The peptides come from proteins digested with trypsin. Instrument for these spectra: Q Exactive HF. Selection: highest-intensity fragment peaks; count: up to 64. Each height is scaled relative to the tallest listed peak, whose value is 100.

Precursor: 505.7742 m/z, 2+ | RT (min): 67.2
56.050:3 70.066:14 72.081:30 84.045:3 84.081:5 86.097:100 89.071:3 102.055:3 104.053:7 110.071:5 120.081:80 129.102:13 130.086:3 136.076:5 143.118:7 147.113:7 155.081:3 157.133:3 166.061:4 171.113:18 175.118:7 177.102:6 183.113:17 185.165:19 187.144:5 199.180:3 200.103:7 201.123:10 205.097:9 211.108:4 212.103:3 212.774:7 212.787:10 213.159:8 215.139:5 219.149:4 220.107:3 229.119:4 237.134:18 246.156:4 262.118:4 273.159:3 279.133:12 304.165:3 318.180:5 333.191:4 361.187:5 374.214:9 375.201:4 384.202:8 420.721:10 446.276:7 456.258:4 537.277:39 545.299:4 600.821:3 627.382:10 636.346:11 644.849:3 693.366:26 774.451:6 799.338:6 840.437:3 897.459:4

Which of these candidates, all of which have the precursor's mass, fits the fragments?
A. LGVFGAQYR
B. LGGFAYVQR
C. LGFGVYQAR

(C)

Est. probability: 99%
Assignments: 72.081 (imm. V) | 84.045 (imm. Q-NH3) | 86.097 (imm. L/I) | 120.081 (imm. F) | 136.076 (imm. Y) | 143.118 (a2) | 171.113 (b2) | 175.118 (y1) | 177.102 (int. GF-CO) | 200.103 (int. QA) | 205.097 (int. GF) | 246.156 (y2) | 262.118 (int. GFG) | 304.165 (int. FGV) | 318.180 (b3) | 361.187 (int. GFGV) | 374.214 (y3) | 375.201 (b4) | 420.721 (y7^2) | 456.258 (b5-H2O) | 537.277 (y4) | 636.346 (y5) | 693.366 (y6) | 840.437 (y7) | 897.459 (y8)